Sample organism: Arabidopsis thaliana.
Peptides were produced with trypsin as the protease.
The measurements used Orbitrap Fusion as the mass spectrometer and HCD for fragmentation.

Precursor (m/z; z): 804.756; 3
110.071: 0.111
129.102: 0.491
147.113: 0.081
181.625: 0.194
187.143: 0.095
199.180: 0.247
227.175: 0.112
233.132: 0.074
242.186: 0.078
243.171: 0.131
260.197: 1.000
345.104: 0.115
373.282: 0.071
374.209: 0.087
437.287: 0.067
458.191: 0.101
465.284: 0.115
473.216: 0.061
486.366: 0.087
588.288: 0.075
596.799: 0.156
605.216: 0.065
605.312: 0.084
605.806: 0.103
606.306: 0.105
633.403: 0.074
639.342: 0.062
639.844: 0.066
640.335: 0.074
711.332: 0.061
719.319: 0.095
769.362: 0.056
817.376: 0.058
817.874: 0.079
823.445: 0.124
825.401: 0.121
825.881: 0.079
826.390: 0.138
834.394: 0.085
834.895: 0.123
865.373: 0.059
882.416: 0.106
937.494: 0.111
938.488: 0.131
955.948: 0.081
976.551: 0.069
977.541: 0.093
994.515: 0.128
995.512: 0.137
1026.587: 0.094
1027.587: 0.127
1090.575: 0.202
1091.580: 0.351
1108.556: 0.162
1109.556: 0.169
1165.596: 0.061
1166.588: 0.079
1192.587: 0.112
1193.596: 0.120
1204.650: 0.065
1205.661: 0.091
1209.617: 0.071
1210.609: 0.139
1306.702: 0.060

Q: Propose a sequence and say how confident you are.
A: IITHPNFNGNTLDNDIM(+15.99)LIKL [0.99]

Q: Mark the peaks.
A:
- 260.197: y2
- 373.282: y3
- 187.143: y3²⁺
- 486.366: y4
- 633.403: y5
- 1090.575: y9
- 227.175: b2
- 465.284: b4
- 823.445: b7
- 937.494: b8
- 994.515: b9
- 1108.556: b10
- 1209.617: b11
- 605.312: b11²⁺
- 242.186: y2-H2O
- 243.171: y2-NH3
- 1026.587: y9-CH4SO
- 1192.587: b11-NH3
- 596.799: b11-NH3²⁺
- 199.180: a2
- 437.287: a4
- 345.104: internal DND
- 374.209: internal IM(+15.99)L
- 458.191: internal LDND
- 473.216: internal PNFN
- 110.071: immonium H
- 995.512: b9+i
- 1109.556: b10+i
- 1193.596: b11-NH3+i

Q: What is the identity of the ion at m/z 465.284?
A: At m/z 465.284 the ion is b4, which denotes the first 4 residues (IITH), charge 1+.

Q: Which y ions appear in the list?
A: y2, y3, y4, y5 and y9.

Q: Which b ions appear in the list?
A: b2, b4, b7, b8, b9, b10 and b11.